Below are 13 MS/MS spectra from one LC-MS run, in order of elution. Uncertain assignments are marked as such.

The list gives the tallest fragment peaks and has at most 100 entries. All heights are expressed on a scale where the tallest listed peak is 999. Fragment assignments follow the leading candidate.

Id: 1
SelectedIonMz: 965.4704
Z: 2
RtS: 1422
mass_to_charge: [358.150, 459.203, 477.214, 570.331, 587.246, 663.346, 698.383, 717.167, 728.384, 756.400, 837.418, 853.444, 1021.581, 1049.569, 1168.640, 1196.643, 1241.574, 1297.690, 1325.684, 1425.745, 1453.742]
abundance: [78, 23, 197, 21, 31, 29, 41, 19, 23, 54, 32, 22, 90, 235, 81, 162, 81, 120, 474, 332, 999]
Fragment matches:
| m/z | ion |
|---|---|
| 570.331 | b(5) |
| 756.400 | b(7) |
| 853.444 | b(8) |
| 1049.569 | b(10) |
| 1196.643 | b(11) |
| 1325.684 | b(12) |
| 663.346 | b(12)^2 |
| 1453.742 | b(13) |
| 587.246 | y(5)-18 |
| 1021.581 | a(10) |
| 1168.640 | a(11) |
| 1297.690 | a(12) |
| 1425.745 | a(13) |
Top hit: LVNSREGPPVFEQPEMT
ID confidence: 0.90
Calculated monoisotopic mass: 1928.9302 Da
Intensity explained: 84%
Peptide ends: one end was not made by the enzyme
Residues whose order the peaks leave open: L1-R5, E6-G7, P9-V10, P14-T17

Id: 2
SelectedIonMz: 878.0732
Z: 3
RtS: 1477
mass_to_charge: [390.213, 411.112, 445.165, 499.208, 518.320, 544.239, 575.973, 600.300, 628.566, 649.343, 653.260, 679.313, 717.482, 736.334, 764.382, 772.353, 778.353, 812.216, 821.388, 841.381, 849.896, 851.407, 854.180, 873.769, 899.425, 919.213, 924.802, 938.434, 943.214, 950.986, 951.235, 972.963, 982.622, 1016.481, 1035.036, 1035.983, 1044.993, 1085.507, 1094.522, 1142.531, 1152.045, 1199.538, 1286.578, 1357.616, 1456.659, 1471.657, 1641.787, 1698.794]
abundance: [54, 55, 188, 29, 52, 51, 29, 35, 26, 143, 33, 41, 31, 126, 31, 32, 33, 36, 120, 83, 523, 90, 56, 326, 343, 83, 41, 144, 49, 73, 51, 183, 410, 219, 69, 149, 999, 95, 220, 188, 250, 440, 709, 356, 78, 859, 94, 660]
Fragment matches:
| m/z | ion |
|---|---|
| 390.213 | y(3) |
| 649.343 | y(5) |
| 764.382 | y(6) |
| 851.407 | y(7) |
| 938.434 | y(8) |
| 1085.507 | y(9) |
| 1142.531 | y(10) |
| 1199.538 | y(11) |
| 1286.578 | y(12) |
| 1357.616 | y(13) |
| 679.313 | y(13)^2 |
| 1471.657 | y(14) |
| 736.334 | y(14)^2 |
| 1641.787 | y(16) |
| 821.388 | y(16)^2 |
| 1698.794 | y(17) |
| 849.896 | y(17)^2 |
| 899.425 | y(18)^2 |
| 972.963 | y(19)^2 |
| 1016.481 | y(20)^2 |
| 1044.993 | y(21)^2 |
| 1094.522 | y(22)^2 |
| 1152.045 | y(23)^2 |
| 445.165 | b(4) |
| 544.239 | b(5) |
| 841.381 | y(17)-17^2 |
| 1035.983 | y(21)-18^2 |
Top hit: SNQDVGSFVGGINASGGFSSDMKQSR
ID confidence: 0.99
Calculated monoisotopic mass: 2631.1983 Da
Intensity explained: 82%
Peptide ends: one end was not made by the enzyme
Residues whose order the peaks leave open: S1-Q3, G11-I12, M22-K23, Q24-R26

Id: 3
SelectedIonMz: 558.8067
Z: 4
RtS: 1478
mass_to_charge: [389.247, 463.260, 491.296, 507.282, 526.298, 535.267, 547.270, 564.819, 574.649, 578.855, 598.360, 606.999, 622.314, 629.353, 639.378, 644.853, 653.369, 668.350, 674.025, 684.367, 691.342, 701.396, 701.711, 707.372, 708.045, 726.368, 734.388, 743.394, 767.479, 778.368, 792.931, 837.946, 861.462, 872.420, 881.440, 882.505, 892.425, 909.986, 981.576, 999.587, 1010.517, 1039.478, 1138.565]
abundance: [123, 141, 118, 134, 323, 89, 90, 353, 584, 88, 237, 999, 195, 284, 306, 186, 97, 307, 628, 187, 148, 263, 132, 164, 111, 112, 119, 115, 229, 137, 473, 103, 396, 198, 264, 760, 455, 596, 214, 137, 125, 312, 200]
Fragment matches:
| m/z | ion |
|---|---|
| 526.298 | y(4) |
| 639.378 | y(5) |
| 767.479 | y(6) |
| 882.505 | y(7) |
| 981.576 | y(8) |
| 491.296 | y(8)^2 |
| 564.819 | y(9)^2 |
| 743.394 | y(12)^2 |
| 792.931 | y(13)^2 |
| 861.462 | y(14)^2 |
| 574.649 | y(14)^3 |
| 909.986 | y(15)^2 |
| 606.999 | y(15)^3 |
| 1010.517 | y(17)^2 |
| 674.025 | y(17)^3 |
| 734.388 | y(12)-18^2 |
| 691.342 | internal PHVELD |
Top hit: LVNSPHVELDFVDKIHEIK
ID confidence: 0.99
Calculated monoisotopic mass: 2231.1950 Da
Intensity explained: 58%
Peptide ends: one end was not made by the enzyme
Residues whose order the peaks leave open: L1-V2, N3-S4, E8-D10, H16-K19

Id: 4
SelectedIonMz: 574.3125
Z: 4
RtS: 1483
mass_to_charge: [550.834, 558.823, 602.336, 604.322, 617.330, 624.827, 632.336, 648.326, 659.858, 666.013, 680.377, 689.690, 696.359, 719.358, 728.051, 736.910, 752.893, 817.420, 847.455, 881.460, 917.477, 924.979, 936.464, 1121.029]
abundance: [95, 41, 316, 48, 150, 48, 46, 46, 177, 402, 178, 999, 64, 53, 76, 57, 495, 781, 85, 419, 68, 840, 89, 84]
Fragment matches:
| m/z | ion |
|---|---|
| 847.455 | y(6) |
| 558.823 | y(8)^2 |
| 602.336 | y(9)^2 |
| 659.858 | y(10)^2 |
| 752.893 | y(11)^2 |
| 817.420 | y(12)^2 |
| 881.460 | y(13)^2 |
| 924.979 | y(14)^2 |
| 666.013 | y(15)^3 |
| 689.690 | y(16)^3 |
Top hit: LLAFSKEWDSIRPHFYKR selected as M+1
ID confidence: 0.99
Calculated monoisotopic mass: 2292.2168 Da
Intensity explained: 81%
Residues whose order the peaks leave open: I11-R12, P13-R18

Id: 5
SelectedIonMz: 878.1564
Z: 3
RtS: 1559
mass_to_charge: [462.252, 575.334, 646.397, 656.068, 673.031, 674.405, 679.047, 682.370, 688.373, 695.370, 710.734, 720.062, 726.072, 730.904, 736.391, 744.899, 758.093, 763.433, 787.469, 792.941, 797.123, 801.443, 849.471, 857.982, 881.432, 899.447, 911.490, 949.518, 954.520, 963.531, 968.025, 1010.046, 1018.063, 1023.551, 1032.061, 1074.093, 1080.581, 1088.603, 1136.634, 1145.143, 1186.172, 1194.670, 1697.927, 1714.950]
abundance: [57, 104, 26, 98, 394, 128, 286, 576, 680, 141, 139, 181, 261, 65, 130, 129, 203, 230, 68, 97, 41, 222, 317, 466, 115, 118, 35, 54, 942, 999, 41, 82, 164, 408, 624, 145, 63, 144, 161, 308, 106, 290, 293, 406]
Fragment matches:
| m/z | ion |
|---|---|
| 695.370 | b(11)^2 |
| 744.899 | b(12)^2 |
| 801.443 | b(13)^2 |
| 1714.950 | b(14) |
| 857.982 | b(14)^2 |
| 963.531 | b(16)^2 |
| 1032.061 | b(17)^2 |
| 1088.603 | b(18)^2 |
| 1145.143 | b(19)^2 |
| 1194.670 | b(20)^2 |
| 736.391 | b(12)-17^2 |
| 1697.927 | b(14)-17 |
| 849.471 | b(14)-17^2 |
| 954.520 | b(16)-18^2 |
| 1023.551 | b(17)-17^2 |
| 1136.634 | b(19)-17^2 |
| 1186.172 | b(20)-17^2 |
| 575.334 | internal PNHIL |
Top hit: QLEDLQIQRQHVIIPNHILVPE
ID confidence: 0.90
Calculated monoisotopic mass: 2631.4497 Da
Intensity explained: 59%
Peptide ends: one end was not made by the enzyme
Residues whose order the peaks leave open: Q1-H11, P15-N16, P21-E22

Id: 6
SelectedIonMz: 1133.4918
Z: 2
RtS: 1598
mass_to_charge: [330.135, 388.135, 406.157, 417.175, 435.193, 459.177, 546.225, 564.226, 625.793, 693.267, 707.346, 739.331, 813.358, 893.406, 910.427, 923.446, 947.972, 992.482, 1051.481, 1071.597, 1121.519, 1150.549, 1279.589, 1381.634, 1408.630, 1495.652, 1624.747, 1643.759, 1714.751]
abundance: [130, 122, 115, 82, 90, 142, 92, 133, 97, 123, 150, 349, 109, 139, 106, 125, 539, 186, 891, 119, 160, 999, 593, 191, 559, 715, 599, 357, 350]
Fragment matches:
| m/z | ion |
|---|---|
| 707.346 | b(7) |
| 1051.481 | b(10) |
| 1150.549 | b(11) |
| 1279.589 | b(12) |
| 1408.630 | b(13) |
| 1495.652 | b(14) |
| 406.157 | y(3)-18 |
| 739.331 | b(14)-18^2 |
| 813.358 | b(15)-17^2 |
| 388.135 | internal EEE |
Top hit: SAPLSHNSQEVEESFAEEEF
ID confidence: 0.90
Calculated monoisotopic mass: 2264.9710 Da
Intensity explained: 55%
Peptide ends: one end was not made by the enzyme
Residues whose order the peaks leave open: S1-N7, S8-E10, F15-F20

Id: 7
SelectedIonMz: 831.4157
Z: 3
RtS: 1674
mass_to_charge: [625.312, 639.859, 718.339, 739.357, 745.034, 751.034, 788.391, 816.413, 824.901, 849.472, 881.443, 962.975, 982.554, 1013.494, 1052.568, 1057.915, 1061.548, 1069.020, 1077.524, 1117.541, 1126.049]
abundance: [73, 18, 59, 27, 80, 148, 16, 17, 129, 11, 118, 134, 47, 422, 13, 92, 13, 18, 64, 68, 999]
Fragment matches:
| m/z | ion |
|---|---|
| 625.312 | y(11)^2 |
| 718.339 | y(13)^2 |
| 824.901 | y(15)^2 |
| 881.443 | y(16)^2 |
| 962.975 | y(17)^2 |
| 1013.494 | y(18)^2 |
| 1077.524 | y(19)^2 |
| 1126.049 | y(20)^2 |
| 751.034 | y(20)^3 |
| 1069.020 | y(19)-17^2 |
Top hit: IQPQTYLNVADNSGARELMCIR
ID confidence: 0.90
Calculated monoisotopic mass: 2491.2312 Da
Intensity explained: 84%
From protein: Large ribosomal subunit protein uL14c (rpl14, P56792)
Species: Arabidopsis thaliana
Residues whose order the peaks leave open: I1-Q2, N8-V9, A10-D11, N12-R22

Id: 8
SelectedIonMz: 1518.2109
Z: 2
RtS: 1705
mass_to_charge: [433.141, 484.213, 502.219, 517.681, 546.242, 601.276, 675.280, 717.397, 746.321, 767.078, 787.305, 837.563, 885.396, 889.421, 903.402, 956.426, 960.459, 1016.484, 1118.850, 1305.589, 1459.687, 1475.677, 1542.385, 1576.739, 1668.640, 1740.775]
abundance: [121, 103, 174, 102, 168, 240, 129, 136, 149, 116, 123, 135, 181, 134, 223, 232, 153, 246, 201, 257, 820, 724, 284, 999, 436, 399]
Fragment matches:
| m/z | ion |
|---|---|
| 1459.687 | y(15) |
| 502.219 | b(5) |
| 601.276 | b(6) |
| 903.402 | b(9) |
| 1016.484 | b(10) |
| 1475.677 | b(14) |
| 1576.739 | b(15) |
| 885.396 | b(9)-18 |
Top hit: SAIDDVSSQLKSEDTPNGAALSTDEIEATA
ID confidence: 0.60

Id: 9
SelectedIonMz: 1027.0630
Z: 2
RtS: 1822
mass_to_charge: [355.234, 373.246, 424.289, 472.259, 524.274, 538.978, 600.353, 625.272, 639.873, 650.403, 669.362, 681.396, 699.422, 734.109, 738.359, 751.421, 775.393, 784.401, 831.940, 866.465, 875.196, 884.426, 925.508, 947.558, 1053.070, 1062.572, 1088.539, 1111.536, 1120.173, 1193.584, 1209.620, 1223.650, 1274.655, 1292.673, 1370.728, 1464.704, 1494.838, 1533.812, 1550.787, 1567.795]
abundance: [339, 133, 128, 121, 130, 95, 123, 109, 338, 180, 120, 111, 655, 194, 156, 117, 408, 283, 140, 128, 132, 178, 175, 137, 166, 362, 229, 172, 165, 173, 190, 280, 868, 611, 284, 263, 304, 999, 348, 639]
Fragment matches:
| m/z | ion |
|---|---|
| 373.246 | y(3) |
| 472.259 | b(4) |
| 600.353 | b(5) |
| 699.422 | b(6) |
| 925.508 | b(8) |
| 669.362 | b(12)^2 |
| 1567.795 | b(14) |
| 784.401 | b(14)^2 |
| 355.234 | y(3)-18 |
| 1550.787 | b(14)-17 |
| 775.393 | b(14)-18^2 |
| 831.940 | b(15)-18^2 |
| 524.274 | internal PEPTV |
Top hit: FQPVKVPEPTVDETIQIL
ID confidence: 0.85
Calculated monoisotopic mass: 2052.1143 Da
Intensity explained: 34%
From protein: Chaperone protein ClpC1, chloroplastic (CLPC1, Q9FI56)
Species: Arabidopsis thaliana
Peptide ends: one end was not made by the enzyme
Residues whose order the peaks leave open: F1-V4, P7-E8, P9-D12, E13-T14, Q16-L18

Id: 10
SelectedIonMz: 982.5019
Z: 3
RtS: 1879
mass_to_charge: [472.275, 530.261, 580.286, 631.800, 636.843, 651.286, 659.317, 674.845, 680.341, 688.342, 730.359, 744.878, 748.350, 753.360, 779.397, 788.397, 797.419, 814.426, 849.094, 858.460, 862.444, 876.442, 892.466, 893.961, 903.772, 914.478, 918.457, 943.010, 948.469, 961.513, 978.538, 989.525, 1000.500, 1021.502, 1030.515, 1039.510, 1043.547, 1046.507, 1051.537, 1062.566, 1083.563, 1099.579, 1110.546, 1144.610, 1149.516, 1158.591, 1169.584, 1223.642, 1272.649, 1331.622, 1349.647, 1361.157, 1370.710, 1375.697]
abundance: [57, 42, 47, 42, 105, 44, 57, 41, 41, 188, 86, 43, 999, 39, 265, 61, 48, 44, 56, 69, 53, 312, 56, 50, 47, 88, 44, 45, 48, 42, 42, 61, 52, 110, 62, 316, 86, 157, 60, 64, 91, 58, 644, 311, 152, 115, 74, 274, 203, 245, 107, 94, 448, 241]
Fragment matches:
| m/z | ion |
|---|---|
| 651.286 | y(6) |
| 748.350 | y(7) |
| 876.442 | y(8) |
| 1039.510 | y(9) |
| 1110.546 | y(10) |
| 1223.642 | y(11) |
| 1370.710 | y(12) |
| 1144.610 | b(10) |
| 1272.649 | b(11) |
| 636.843 | b(11)^2 |
| 1375.697 | b(12) |
| 688.342 | b(12)^2 |
| 744.878 | b(13)^2 |
| 788.397 | b(14)^2 |
| 1099.579 | b(19)^2 |
| 1021.502 | y(9)-18 |
| 779.397 | b(14)-18^2 |
| 530.261 | internal PPSFT |
Top hit: IIGFDNTRQVQCISFIAYKPPSFTEA
ID confidence: 0.90
Calculated monoisotopic mass: 2944.4793 Da
Intensity explained: 65%
Residues whose order the peaks leave open: I1-V10, P21-A26

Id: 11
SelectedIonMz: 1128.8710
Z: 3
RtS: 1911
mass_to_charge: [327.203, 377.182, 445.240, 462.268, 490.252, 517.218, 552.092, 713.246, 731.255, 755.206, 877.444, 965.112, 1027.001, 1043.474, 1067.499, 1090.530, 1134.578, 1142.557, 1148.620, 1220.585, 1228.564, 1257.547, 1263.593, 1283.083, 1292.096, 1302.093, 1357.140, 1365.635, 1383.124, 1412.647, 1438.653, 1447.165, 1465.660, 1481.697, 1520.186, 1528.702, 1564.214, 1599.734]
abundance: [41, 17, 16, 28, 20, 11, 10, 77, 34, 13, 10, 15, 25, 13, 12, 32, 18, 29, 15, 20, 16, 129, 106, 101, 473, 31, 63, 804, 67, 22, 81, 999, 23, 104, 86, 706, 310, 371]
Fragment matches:
| m/z | ion |
|---|---|
| 1134.578 | y(9) |
| 1263.593 | y(10) |
| 1481.697 | y(12) |
| 1292.096 | y(22)^2 |
| 1365.635 | y(23)^2 |
| 1447.165 | y(24)^2 |
| 1528.702 | y(25)^2 |
| 1564.214 | y(26)^2 |
| 1599.734 | y(27)^2 |
| 327.203 | b(4) |
| 1283.083 | y(22)-18^2 |
| 1357.140 | y(23)-17^2 |
| 1438.653 | y(24)-17^2 |
| 1520.186 | y(25)-17^2 |
Top hit: ALAAYYFGSEEAMIRLDMSEFMERHTVSK selected as M+2
ID confidence: 0.90
Calculated monoisotopic mass: 3381.5832 Da
Intensity explained: 86%
Residues whose order the peaks leave open: A1-L2, G8-D17, M18-S19, F21-K29

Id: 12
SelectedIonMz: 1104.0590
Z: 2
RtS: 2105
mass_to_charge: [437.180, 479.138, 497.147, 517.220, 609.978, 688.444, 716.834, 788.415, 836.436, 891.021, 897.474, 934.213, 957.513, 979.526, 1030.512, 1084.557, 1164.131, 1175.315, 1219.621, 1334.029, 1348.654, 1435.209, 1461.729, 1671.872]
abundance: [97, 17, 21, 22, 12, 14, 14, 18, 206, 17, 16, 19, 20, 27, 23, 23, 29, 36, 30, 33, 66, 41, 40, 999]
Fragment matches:
| m/z | ion |
|---|---|
| 1219.621 | y(11) |
| 1348.654 | y(12) |
| 1461.729 | y(13) |
| 1671.872 | y(15) |
| 836.436 | y(15)^2 |
| 437.180 | b(3) |
Top hit: SYWVPLIEDSCKQILDAAR
ID confidence: 0.90
Calculated monoisotopic mass: 2206.1092 Da
Intensity explained: 78%
From protein: Small ribosomal subunit protein uS10c (RPS10, Q9LK61)
Species: Arabidopsis thaliana
Residues whose order the peaks leave open: S1-W3, P5-L6, D9-R19

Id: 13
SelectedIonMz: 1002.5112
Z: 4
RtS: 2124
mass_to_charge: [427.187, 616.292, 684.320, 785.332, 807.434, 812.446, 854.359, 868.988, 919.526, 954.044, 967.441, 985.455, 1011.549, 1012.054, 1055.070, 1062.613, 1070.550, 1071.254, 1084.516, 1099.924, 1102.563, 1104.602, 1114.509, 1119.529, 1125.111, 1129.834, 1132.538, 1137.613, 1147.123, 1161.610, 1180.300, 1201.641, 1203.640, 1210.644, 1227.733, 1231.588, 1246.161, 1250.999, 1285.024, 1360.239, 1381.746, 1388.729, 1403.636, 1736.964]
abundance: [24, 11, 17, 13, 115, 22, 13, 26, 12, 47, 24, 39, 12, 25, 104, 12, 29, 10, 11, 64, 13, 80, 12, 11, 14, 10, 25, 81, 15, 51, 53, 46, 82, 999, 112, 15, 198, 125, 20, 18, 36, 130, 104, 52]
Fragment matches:
| m/z | ion |
|---|---|
| 1062.613 | y(10) |
| 1381.746 | y(13) |
| 812.446 | y(15)^2 |
| 1736.964 | y(16) |
| 868.988 | y(16)^2 |
| 954.044 | y(18)^2 |
| 1011.549 | y(19)^2 |
| 1055.070 | y(20)^2 |
| 1104.602 | y(21)^2 |
| 1210.644 | y(23)^2 |
| 807.434 | y(23)^3 |
| 1246.161 | y(24)^2 |
| 1360.239 | y(26)^2 |
| 1388.729 | y(27)^2 |
| 785.332 | b(8) |
| 985.455 | b(10) |
| 1231.588 | b(12) |
| 1403.636 | b(14) |
| 1201.641 | y(23)-18^2 |
| 854.359 | b(9)-18 |
| 967.441 | b(10)-18 |
| 1114.509 | b(11)-18 |
| 1012.054 | y(19)^2 iso1 |
Top hit: ASEN(+0.98)GPDLSIFVGDLAPDVSDAVLLETFAGRYPSVKGAK
ID confidence: 0.80

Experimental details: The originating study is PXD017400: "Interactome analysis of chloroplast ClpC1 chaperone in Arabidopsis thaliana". The sample material stems from Arabidopsis thaliana. Conditions of this sample: material: rosette leaf, StrepTactin affinity eluate. Proteins were cut into peptides with trypsin. Instrument of acquisition: Q Exactive.